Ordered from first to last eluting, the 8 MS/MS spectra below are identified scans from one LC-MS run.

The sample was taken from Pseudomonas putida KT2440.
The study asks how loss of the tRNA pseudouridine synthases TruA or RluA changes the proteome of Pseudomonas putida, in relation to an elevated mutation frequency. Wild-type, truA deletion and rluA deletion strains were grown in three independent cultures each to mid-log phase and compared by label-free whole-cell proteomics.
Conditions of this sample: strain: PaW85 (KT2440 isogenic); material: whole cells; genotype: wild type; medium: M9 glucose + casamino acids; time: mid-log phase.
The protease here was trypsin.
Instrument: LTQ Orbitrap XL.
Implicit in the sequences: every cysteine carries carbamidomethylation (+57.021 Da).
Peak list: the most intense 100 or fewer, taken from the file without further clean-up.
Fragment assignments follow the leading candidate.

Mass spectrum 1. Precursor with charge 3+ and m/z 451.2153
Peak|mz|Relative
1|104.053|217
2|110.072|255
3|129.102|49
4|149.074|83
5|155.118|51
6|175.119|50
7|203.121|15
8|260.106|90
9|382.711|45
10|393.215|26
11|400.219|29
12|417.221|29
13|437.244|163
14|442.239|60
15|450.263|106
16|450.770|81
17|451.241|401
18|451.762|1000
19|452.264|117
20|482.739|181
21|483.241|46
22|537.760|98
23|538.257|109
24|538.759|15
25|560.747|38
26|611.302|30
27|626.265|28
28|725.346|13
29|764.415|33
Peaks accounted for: y1 175.119 | y4 417.221 | y6 611.302 | y7 725.346 | y10^2+ 482.739 | b2 260.106 | y11-NH3^2+ 538.257 | M immonium 104.053 | H immonium 110.072 | y10^2+ M+1 483.241 | y11-NH3^2+ M+1 538.759
Likeliest peptide: MQQPAANGHGNAR [firm]
Share of listed intensity explained: 30%
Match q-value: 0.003
Taxon: Pseudomonas putida

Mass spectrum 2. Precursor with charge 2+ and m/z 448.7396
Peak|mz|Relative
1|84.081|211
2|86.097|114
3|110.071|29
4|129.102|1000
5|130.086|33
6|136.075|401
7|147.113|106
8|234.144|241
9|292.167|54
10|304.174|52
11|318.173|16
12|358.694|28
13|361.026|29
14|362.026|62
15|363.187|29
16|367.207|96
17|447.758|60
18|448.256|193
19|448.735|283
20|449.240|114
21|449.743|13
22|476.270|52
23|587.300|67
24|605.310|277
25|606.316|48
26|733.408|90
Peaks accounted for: y1 147.113 | y2 234.144 | y3 363.187 | y4 476.270 | y5 605.310 | y6 733.408 | y6^2+ 367.207 | b2 292.167 | y1-H2O 129.102 | y1-NH3 130.086 | y5-H2O 587.300 | y6-NH3^2+ 358.694 | K-NH3 immonium 84.081 | L/I immonium 86.097 | Y immonium 136.075 | y5 M+1 606.316
Likeliest peptide: YKEIESK [firm]
Share of listed intensity explained: 77%
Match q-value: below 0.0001
Taxon: Pseudomonas putida

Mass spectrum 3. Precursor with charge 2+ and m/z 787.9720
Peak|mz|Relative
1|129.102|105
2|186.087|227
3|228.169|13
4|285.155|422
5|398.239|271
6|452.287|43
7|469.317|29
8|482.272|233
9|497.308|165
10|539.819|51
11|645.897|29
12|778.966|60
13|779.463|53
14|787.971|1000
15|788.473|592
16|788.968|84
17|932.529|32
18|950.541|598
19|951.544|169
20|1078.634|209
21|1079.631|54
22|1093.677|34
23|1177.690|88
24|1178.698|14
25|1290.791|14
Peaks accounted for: y4 482.272 | y9 950.541 | y10 1078.634 | y10^2+ 539.819 | y12 1290.791 | y12^2+ 645.897 | b2 186.087 | b3 285.155 | b4 398.239 | b5 497.308 | b11 1093.677 | y1-H2O 129.102 | y9-H2O 932.529 | p-H2O^2+ 778.966 | p^2+ 787.971 | internal VK 228.169 | p-H2O^2+ M+1 779.463 | p^2+ M+1 788.473 | p^2+ M+2 788.968 | y9 M+1 951.544 | y10 M+1 1079.631
Likeliest peptide: GQVLVKPGSVKPHTK [good]
Share of listed intensity explained: 96%
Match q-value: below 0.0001

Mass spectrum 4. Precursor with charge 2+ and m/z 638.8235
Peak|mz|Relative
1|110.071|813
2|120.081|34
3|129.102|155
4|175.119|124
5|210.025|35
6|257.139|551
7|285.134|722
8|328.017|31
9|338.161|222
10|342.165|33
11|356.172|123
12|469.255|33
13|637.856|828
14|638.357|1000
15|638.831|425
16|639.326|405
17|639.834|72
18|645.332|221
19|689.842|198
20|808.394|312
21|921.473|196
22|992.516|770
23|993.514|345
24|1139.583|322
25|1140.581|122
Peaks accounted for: y1 175.119 | y7 645.332 | y8 808.394 | y9 921.473 | y10 992.516 | y11 1139.583 | b2 285.134 | b3 356.172 | b4 469.255 | b3-H2O 338.161 | a2 257.139 | H immonium 110.071 | F immonium 120.081 | y10 M+1 993.514 | y11 M+1 1140.581
Likeliest peptide: HFALYGAVEGGR [firm]
Share of listed intensity explained: 61%
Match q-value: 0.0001
Taxon: Pseudomonas putida

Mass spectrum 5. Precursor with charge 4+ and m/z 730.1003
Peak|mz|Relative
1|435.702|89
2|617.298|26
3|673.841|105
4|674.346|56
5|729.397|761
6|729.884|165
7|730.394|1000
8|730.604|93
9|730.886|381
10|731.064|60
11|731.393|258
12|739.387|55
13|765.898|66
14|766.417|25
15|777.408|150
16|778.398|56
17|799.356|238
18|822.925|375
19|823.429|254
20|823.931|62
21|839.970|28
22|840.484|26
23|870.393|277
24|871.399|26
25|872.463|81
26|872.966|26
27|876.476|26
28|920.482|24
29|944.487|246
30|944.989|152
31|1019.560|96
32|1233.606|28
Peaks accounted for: y6 739.387 | y10 1233.606 | y10^2+ 617.298 | y11^2+ 673.841 | y13^2+ 765.898 | y14^2+ 822.925 | y15^2+ 872.463 | y17^2+ 944.487 | b7 799.356 | b8 870.393 | b8^2+ 435.702 | y11^2+ M+1 674.346 | y14^2+ M+1 823.429 | y14^2+ M+2 823.931 | b8 M+1 871.399 | y15^2+ M+1 872.966 | y17^2+ M+1 944.989
Likeliest peptide: LRDSPDDACGSVNALIDEHIEHVQAR [good]
Share of listed intensity explained: 41%
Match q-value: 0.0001
Taxon: Pseudomonas putida

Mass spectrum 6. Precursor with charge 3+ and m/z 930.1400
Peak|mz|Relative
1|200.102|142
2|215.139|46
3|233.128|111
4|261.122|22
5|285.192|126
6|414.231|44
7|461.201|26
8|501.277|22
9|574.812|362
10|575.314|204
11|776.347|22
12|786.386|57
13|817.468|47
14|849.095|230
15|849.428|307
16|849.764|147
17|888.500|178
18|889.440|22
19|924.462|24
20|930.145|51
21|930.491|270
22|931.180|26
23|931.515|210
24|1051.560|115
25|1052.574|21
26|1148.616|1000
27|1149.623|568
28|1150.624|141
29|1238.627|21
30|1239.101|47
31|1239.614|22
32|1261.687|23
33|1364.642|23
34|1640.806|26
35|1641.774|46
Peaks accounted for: y7 817.468 | y8 888.500 | y9 1051.560 | y10 1148.616 | y10^2+ 574.812 | y11 1261.687 | y21^2+ 1238.627 | b3 200.102 | b5 414.231 | b13 1364.642 | b15 1640.806 | p-NH3^3+ 924.462 | p^3+ 930.145 | internal LT 215.139 | internal PY-CO 233.128 | internal PY 261.122 | internal GKV 285.192 | internal PYAE 461.201 | y10^2+ M+1 575.314 | y10 M+1 1149.623 | y10 M+2 1150.624
Likeliest peptide: AAGLTYQDMGKVEYLPYAESVELIK [good]
Share of listed intensity explained: 70%
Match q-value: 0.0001
Taxon: Pseudomonas putida

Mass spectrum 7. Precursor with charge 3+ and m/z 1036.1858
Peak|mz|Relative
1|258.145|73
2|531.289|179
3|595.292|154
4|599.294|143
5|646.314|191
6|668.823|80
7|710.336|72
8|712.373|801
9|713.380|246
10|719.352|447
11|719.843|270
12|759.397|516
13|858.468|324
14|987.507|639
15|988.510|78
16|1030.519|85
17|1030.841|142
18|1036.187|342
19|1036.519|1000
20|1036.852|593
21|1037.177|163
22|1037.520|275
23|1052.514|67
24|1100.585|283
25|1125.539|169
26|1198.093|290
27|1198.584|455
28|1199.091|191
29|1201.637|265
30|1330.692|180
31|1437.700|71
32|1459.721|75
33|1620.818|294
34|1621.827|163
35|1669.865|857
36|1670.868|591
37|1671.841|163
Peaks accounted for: y4 531.289 | y5 646.314 | y6 759.397 | y7 858.468 | y8 987.507 | y9 1100.585 | y10 1201.637 | y11 1330.692 | y12 1459.721 | y14 1669.865 | y20^2+ 1198.093 | b5 599.294 | b6 712.373 | b9 1052.514 | b10^2+ 595.292 | b11^2+ 668.823 | b12 1437.700 | b12^2+ 719.352 | b12-H2O^2+ 710.336 | p-NH3^3+ 1030.519 | p^3+ 1036.187 | b6 M+1 713.380 | y8 M+1 988.510 | p^3+ M+1 1036.519 | p^3+ M+2 1036.852 | p^3+ M+3 1037.177 | y14 M+1 1670.868
Likeliest peptide: LGYQHLPQDHFTPLEETLEVLDEQVR [firm]
Share of listed intensity explained: 80%
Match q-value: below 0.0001
Taxon: Pseudomonas putida

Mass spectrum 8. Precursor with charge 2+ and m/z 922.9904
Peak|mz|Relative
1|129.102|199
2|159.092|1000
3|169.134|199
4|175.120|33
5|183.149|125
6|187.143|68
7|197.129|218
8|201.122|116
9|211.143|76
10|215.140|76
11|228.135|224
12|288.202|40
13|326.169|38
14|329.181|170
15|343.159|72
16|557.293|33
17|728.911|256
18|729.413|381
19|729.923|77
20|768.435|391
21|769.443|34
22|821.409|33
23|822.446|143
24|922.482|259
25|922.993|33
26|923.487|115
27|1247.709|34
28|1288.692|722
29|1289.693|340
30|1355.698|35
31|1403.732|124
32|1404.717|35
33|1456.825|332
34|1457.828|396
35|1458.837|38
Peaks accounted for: y1 175.120 | y2 288.202 | y7 821.409 | y12 1288.692 | y13 1403.732 | b2 215.140 | b3 329.181 | b5 557.293 | b2-H2O 197.129 | a2 187.143 | p^2+ 922.993 | internal LDP 326.169 | internal NLD 343.159 | y12 M+1 1289.693
Likeliest peptide: TLNLDPASVLFVGDDLR [good]
Share of listed intensity explained: 31%
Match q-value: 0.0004
Taxon: Pseudomonas putida